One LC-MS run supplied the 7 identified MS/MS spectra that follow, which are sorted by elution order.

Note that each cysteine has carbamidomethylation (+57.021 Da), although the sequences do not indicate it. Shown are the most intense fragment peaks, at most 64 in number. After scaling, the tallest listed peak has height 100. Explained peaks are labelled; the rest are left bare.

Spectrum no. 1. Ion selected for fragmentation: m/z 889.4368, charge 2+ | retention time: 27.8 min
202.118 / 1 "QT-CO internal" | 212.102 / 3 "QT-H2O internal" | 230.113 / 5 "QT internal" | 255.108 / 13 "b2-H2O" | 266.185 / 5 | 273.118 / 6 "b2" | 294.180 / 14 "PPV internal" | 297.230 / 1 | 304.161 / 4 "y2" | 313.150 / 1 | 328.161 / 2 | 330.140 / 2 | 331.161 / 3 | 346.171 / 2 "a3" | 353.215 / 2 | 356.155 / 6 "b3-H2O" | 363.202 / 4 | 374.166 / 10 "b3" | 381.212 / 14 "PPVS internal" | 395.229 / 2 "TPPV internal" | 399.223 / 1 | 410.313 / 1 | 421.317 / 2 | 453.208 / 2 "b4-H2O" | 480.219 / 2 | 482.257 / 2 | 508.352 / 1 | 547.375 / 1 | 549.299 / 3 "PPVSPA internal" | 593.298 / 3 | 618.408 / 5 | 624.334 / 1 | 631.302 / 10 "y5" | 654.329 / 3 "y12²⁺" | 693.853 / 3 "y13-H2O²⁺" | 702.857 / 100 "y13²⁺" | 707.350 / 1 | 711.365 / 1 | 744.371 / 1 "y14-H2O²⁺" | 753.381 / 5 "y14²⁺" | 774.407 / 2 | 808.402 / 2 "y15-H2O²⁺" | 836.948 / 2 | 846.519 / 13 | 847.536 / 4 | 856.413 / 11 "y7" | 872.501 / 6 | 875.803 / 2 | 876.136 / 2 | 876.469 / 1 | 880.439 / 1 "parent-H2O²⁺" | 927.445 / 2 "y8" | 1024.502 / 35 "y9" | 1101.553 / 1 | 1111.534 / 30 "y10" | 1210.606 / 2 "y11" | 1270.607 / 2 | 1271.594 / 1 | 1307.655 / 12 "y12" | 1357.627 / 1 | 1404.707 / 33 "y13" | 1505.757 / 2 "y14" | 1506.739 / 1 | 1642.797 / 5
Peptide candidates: {"(+43.01)-TQTPPVSPAPQPTEER": 0.99}
Organism: Homo sapiens

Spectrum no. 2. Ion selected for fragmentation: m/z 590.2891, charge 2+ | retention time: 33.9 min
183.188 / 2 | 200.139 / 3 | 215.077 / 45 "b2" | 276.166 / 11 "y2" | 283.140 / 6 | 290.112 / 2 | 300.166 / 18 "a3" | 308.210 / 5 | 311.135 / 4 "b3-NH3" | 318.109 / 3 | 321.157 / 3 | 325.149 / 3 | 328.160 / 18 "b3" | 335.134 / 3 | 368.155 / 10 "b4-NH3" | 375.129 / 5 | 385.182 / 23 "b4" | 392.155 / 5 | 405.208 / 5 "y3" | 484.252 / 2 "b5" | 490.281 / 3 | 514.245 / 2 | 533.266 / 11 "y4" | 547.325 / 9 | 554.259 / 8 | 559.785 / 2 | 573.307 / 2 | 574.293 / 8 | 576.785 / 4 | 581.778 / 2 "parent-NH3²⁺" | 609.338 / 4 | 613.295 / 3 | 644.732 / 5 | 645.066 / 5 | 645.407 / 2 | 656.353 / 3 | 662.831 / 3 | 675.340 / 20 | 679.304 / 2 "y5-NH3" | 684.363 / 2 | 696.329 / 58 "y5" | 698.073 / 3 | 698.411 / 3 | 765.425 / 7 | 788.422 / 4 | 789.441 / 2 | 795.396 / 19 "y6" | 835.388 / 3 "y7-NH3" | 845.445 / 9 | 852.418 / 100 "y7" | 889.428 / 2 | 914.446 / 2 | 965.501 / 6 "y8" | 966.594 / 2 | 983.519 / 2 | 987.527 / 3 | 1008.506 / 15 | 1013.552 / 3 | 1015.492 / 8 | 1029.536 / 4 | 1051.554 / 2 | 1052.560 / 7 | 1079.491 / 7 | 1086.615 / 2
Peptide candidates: {"(+43.01)-GNLGVYQETR": 0.99}
Organism: Homo sapiens

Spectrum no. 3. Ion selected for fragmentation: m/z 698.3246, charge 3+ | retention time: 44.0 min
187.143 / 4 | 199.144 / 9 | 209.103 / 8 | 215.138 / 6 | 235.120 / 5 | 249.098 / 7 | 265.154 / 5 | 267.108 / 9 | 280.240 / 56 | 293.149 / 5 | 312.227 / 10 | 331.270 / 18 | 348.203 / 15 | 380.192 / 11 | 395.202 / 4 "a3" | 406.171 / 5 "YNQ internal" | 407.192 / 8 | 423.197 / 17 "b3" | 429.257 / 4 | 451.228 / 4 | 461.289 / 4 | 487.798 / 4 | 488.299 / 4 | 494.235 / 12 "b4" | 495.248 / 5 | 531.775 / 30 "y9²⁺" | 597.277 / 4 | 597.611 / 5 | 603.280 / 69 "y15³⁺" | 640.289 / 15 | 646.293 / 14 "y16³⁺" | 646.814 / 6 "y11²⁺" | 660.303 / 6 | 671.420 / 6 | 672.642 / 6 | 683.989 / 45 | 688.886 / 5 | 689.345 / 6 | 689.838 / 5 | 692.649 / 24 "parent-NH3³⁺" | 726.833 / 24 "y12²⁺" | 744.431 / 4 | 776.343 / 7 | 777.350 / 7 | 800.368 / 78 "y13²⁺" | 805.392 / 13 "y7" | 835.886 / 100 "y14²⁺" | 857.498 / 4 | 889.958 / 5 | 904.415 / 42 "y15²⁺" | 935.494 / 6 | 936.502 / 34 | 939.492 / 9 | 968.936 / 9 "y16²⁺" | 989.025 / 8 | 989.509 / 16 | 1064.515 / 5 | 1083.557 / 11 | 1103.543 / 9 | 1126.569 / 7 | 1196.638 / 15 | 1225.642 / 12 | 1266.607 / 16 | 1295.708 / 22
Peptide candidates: {"(+43.01)-LEHAFCTETRPYNQGAR": 0.99}
Organism: Homo sapiens

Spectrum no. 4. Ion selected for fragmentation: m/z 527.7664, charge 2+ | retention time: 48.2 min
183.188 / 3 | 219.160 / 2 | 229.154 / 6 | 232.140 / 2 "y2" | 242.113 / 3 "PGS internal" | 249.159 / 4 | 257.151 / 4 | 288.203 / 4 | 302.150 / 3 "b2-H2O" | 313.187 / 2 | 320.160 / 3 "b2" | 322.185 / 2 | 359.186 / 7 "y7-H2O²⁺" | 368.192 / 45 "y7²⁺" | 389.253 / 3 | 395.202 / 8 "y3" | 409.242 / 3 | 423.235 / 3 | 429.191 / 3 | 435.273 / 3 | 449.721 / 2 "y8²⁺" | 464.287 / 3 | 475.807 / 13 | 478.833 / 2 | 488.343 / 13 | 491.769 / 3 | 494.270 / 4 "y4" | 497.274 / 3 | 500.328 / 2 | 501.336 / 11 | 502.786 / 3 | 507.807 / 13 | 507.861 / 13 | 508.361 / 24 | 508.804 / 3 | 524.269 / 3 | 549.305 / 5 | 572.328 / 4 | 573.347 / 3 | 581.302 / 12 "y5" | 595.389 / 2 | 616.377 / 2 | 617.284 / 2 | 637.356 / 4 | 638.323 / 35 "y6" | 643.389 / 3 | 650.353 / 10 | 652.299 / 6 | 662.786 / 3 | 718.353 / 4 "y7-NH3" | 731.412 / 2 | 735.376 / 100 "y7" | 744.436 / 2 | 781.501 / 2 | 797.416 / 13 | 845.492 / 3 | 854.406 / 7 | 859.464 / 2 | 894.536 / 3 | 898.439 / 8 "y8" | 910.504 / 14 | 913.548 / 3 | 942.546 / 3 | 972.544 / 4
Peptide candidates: {"(+43.01)-LYPGSVYGR": 0.99}
Organism: Homo sapiens

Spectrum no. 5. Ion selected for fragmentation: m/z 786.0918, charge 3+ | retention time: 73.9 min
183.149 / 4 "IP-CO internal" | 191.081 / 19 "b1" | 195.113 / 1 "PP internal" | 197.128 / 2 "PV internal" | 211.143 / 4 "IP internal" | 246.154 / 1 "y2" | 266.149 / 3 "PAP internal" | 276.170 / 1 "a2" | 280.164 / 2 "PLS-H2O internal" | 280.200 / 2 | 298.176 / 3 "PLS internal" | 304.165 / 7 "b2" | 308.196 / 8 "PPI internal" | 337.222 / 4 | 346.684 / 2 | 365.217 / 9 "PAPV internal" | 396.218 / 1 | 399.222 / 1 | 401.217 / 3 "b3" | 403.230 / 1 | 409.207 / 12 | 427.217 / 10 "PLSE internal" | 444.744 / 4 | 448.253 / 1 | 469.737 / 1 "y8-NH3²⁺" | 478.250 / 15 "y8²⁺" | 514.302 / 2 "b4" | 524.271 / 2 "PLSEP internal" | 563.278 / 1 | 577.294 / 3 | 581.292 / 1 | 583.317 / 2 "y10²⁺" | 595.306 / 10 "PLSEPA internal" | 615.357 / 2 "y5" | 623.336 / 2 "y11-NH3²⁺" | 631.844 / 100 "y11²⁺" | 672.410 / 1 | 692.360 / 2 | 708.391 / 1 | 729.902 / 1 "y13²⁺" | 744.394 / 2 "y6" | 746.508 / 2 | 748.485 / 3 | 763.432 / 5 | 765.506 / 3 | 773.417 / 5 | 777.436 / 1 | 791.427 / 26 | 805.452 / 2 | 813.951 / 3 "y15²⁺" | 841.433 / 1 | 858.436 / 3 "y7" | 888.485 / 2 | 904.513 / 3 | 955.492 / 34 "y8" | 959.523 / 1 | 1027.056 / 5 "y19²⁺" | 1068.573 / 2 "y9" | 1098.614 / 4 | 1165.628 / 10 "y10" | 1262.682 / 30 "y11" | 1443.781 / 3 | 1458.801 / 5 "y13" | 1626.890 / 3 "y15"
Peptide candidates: {"(+43.01)-FIPLSEPAPVPPIPNEQQLAR": 0.99}
Organism: Homo sapiens

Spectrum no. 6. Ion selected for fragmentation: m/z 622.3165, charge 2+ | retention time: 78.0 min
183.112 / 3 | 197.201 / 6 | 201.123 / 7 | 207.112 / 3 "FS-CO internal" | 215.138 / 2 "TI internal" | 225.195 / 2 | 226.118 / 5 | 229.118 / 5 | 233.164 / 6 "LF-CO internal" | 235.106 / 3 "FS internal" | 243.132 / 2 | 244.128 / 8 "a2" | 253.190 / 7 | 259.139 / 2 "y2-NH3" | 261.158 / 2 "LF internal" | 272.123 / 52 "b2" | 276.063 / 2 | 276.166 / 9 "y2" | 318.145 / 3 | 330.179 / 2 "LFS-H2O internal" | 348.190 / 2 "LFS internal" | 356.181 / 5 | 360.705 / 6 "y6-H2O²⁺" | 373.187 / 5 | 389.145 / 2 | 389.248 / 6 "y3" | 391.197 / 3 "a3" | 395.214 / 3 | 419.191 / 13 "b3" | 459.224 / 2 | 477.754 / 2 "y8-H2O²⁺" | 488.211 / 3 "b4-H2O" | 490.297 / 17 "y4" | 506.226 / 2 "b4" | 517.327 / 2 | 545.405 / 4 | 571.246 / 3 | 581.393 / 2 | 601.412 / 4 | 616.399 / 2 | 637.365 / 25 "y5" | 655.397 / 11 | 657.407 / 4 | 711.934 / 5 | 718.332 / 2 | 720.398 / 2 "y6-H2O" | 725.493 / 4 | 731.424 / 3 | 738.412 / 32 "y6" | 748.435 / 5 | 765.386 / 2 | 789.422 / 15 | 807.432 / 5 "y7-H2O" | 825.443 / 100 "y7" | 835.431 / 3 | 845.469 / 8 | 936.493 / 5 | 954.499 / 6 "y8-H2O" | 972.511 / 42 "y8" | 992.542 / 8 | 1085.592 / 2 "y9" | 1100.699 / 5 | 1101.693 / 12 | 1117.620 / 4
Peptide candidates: {"(+43.01)-DLFSTFTITR": 0.99}
Organism: Homo sapiens

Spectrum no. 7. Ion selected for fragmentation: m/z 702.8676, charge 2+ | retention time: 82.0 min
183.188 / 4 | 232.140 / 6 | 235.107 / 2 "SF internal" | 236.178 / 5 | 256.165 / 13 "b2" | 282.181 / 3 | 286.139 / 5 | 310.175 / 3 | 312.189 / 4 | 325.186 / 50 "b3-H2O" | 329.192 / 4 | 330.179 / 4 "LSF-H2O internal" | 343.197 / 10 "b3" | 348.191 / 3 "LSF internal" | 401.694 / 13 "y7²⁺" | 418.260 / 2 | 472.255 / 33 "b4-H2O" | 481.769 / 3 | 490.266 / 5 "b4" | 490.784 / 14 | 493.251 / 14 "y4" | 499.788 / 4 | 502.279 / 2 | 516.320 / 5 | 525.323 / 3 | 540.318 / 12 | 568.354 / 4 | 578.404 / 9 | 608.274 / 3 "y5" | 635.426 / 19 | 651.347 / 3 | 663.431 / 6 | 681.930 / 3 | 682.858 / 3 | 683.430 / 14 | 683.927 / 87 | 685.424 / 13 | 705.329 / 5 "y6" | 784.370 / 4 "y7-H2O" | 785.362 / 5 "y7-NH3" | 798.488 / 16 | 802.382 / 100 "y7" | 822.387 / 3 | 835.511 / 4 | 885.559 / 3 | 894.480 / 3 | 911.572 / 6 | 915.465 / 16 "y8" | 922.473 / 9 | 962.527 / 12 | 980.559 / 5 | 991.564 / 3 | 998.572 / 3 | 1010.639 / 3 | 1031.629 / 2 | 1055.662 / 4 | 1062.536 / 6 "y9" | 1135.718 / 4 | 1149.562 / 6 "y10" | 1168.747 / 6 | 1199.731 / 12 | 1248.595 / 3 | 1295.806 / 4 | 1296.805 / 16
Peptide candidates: {"(+43.01)-VLSFIPPDGNFR": 0.99}
Organism: Homo sapiens

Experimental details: The origin of the sample is Homo sapiens. Recorded for this sample: strain: BT-474; material: cultured breast cancer cells; extract: full proteome, hydrophilic strong anion exchange fractionation; fraction: 7. Proteins were digested with trypsin. Acquired with HCD fragmentation.